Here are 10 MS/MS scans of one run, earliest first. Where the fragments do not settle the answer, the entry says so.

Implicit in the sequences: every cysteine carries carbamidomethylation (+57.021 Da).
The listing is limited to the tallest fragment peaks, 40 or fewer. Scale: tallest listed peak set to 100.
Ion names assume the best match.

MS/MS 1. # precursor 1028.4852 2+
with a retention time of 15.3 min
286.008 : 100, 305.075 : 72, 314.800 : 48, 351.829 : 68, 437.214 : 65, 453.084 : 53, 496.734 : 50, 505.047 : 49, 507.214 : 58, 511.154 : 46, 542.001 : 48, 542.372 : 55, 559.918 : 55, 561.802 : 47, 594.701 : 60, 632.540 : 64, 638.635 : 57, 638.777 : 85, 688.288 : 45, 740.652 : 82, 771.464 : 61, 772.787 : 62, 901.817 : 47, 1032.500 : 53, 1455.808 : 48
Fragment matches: none made
Best match: no peptide assigned
Neutral mass: 2054.956 Da

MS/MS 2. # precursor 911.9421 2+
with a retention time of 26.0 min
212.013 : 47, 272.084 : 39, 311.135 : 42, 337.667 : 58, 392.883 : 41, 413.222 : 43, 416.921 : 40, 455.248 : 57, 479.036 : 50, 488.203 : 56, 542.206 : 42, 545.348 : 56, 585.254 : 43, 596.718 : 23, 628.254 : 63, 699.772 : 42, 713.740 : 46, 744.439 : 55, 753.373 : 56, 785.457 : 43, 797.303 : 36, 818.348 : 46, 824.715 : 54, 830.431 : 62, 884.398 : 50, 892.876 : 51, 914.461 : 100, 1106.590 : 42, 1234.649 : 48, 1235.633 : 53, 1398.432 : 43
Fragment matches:
545.35  y5
744.44  y7 +AQ
1106.59  y11
1234.65  y12 +Q
488.20  b5
818.35  b8 +TQT
Best match: ATEEGTQTSSSAQGLTVR
Confidence: high
Mods: none | Molecular formula: C72H123N23O32 | Neutral mass: 1821.870 Da

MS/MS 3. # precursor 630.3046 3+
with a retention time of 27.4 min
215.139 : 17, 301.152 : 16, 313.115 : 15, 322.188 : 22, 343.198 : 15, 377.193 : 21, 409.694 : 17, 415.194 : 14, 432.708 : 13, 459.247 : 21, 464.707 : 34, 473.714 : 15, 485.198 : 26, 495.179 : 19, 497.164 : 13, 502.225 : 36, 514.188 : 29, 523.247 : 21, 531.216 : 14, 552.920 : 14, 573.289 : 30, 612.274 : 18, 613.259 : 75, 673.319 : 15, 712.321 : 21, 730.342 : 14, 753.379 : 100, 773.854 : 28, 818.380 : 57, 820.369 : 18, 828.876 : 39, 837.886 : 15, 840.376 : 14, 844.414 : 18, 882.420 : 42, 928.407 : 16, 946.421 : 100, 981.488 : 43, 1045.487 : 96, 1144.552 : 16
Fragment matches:
322.19  y2 +FR
459.25  y3 +H
573.29  y4 +N
946.42  y7 +EPM(+15.99)
473.71  y7++
1045.49  y8 +V
523.25  y8++
1144.55  y9 +V
673.32  y11++ +SN
730.34  y12++ +N
773.85  y13++ +S
837.89  y14++ +Q
215.14  b2 +TL
343.20  b3 +Q
844.41  b8
753.38  y6-CH4SO
882.42  y7-CH4SO
928.41  y7-H2O
464.71  y7-H2O++
981.49  y8-CH4SO
828.88  y14-H2O++
301.15  internal SNV
415.19  internal NSNV
Best match: TLQSNSNVVEPM(+15.99)NHFR
Confidence: very high
Mods: oxidation on M12 | Molecular formula: C79H125N25O27S | Neutral mass: 1887.892 Da

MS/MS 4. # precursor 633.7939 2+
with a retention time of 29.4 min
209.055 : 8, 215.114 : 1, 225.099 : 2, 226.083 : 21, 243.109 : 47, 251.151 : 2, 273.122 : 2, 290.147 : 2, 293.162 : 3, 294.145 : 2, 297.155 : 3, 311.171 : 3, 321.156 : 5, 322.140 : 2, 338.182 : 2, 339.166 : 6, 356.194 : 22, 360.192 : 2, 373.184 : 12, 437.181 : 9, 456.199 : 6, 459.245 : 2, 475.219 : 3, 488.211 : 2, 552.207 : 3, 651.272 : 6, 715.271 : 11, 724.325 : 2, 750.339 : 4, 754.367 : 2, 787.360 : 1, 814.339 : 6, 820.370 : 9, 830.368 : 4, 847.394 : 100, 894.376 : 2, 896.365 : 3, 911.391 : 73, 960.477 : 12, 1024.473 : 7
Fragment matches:
290.15  y2 +DR
437.18  y3 +M(+15.99)
552.21  y4 +D
715.27  y5 +Y
814.34  y6 +V
911.39  y7 +P
456.20  y7++
1024.47  y8 +I
243.11  b2 +NQ
356.19  b3 +I
273.12  y2-NH3
373.18  y3-CH4SO
488.21  y4-CH4SO
651.27  y5-CH4SO
750.34  y6-CH4SO
847.39  y7-CH4SO
894.38  y7-NH3
960.48  y8-CH4SO
225.10  b2-H2O
226.08  b2-NH3
338.18  b3-H2O
339.17  b3-NH3
215.11  a2
360.19  internal PVY
475.22  internal PVYD
Best match: NQIPVYDM(+15.99)DR
Confidence: very high
Mods: oxidation on M8 | Molecular formula: C53H83N15O19S | Neutral mass: 1265.573 Da

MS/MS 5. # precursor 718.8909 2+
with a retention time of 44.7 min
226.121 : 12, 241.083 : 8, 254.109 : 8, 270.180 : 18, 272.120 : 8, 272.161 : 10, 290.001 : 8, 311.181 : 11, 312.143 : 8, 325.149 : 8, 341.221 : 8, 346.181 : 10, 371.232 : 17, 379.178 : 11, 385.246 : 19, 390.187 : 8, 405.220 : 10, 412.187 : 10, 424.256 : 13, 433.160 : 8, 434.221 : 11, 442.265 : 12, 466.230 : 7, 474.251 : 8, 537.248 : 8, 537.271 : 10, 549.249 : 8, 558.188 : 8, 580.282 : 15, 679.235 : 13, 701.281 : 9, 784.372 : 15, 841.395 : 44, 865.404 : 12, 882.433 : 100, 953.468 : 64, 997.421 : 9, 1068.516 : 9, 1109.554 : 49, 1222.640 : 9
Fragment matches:
537.27  y5
882.43  y8 +PTF
953.47  y9 +A
1109.55  y11 +GV
1222.64  y12 +I
385.25  b4
865.40  y8-NH3
270.18  internal IGV
272.16  internal TIG
341.22  internal IGVA
371.23  internal TIGV
Best match: ITIGVAPTFSSTSR
Confidence: high
Mods: none | Molecular formula: C63H105N17O21 | Neutral mass: 1435.767 Da

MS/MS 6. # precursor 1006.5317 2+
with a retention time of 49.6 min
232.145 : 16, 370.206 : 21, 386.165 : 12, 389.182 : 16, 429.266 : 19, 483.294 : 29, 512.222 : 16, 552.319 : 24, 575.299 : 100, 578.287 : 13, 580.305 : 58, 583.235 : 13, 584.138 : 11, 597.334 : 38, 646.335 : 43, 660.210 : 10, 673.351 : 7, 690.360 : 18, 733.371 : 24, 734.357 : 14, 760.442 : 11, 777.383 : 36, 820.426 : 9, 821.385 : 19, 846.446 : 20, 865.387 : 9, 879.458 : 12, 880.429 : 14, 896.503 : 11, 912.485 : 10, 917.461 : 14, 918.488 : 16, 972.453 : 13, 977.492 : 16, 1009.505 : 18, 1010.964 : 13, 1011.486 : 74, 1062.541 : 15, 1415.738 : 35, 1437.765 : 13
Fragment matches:
232.15  y2 +GR
575.30  y5 +PM(+15.99)V
646.34  y6 +A
733.37  y7 +S
846.45  y8 +L
1415.74  y14
483.29  b5
597.33  b6 +N
1437.77  b15
580.31  b6-NH3
Best match: AAILNNPSSLNALSAPM(+15.99)VGR
Confidence: high
Mods: oxidation on M17 | Molecular formula: C85H146N26O28S | Neutral mass: 2011.049 Da

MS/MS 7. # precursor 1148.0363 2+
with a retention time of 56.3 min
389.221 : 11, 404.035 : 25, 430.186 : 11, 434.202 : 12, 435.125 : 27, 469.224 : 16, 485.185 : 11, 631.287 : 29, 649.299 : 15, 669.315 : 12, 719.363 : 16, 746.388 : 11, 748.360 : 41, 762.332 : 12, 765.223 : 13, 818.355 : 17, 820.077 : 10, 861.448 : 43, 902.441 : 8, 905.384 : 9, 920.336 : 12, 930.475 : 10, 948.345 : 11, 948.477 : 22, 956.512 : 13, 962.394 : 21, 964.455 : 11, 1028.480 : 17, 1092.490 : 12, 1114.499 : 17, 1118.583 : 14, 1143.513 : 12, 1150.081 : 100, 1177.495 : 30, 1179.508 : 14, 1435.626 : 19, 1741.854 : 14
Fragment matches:
469.22  y3 +FM(+15.99)R
818.36  y6 +GEY
905.38  y7 +S
962.39  y8 +G
1177.50  y10 +SQ
434.20  b5
649.30  b8 +SGA
748.36  b9 +V
861.45  b10 +I
948.48  b11 +S
1118.58  b13 +GL
631.29  b8-H2O
930.48  b11-H2O
Best match: TAGGFSGAVISGLSQGSGEYFM(+15.99)R
Confidence: high
Mods: oxidation on M22 | Molecular formula: C99H151N27O34S | Neutral mass: 2294.058 Da

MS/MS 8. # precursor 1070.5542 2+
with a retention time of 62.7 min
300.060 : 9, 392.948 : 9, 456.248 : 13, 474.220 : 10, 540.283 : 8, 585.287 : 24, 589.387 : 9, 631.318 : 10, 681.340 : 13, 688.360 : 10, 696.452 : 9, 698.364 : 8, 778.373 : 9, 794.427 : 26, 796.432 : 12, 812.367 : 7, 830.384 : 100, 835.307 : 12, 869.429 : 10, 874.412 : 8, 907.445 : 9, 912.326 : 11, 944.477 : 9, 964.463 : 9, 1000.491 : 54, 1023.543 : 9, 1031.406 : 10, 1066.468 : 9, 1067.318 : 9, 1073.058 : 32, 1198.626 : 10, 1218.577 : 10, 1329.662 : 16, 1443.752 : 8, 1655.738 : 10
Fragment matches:
830.38  y7
1000.49  y9 +GI
1329.66  y12 +ETV
585.29  b5
698.36  b6 +L
812.37  y7-H2O
681.34  b6-NH3
794.43  b7-NH3
1023.54  b9-H2O
Best match: LEDNLLIETVGIPVQDDEK
Confidence: high
Mods: none | Molecular formula: C93H154N22O35 | Neutral mass: 2139.094 Da

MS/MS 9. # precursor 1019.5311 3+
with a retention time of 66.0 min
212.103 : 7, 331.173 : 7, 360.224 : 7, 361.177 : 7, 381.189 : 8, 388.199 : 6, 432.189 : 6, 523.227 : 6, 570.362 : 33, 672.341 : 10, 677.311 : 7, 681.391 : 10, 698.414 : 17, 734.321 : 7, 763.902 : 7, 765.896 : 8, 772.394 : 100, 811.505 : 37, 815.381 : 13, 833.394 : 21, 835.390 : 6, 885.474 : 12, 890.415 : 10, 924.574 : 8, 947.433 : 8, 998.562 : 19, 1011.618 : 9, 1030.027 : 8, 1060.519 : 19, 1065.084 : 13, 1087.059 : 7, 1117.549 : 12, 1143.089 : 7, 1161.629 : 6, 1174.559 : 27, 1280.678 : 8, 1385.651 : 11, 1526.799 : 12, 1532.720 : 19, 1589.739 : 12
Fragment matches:
361.18  y3 +EGR
772.39  y7
885.47  y8 +I
998.56  y9 +L
1161.63  y10 +Y
765.90  y14++
1526.80  b15
763.90  b15++
1030.03  b20++
1143.09  b22++ +LI
Best match: VPTVVFHFGGGEVSLPASNYLIPVNTEGR
Confidence: low
Neutral mass: 3055.571 Da

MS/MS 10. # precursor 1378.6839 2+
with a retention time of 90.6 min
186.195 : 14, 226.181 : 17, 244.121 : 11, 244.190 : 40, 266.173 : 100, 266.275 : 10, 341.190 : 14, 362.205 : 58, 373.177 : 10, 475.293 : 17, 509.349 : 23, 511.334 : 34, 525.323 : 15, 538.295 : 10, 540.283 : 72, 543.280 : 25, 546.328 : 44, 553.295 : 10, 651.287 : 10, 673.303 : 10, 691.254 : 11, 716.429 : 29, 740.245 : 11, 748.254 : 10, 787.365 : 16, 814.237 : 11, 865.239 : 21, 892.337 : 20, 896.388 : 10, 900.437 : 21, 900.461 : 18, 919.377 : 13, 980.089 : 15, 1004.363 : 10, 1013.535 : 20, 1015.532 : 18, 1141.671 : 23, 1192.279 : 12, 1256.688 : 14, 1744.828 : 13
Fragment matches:
362.21  y3 +SQK
475.29  y4 +L
546.33  y5 +A
716.43  y7 +AV
1141.67  y11
1256.69  y12 +D
787.37  b7
1013.54  b9 +LL
Best match: (+42.01)-ASLNPFDLLGDDAEDPSQLAVALSQK
Confidence: high
Mods: acetylation on the N-terminus | Molecular formula: C120H190N30O44 | Neutral mass: 2755.353 Da

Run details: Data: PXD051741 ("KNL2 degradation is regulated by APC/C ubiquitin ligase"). The biological material was derived from Arabidopsis thaliana. Sample conditions: extract: IgG bead affinity purification, in-gel tryptic digest. Peptides were produced with trypsin as the protease. The mass spectrometer was maXis.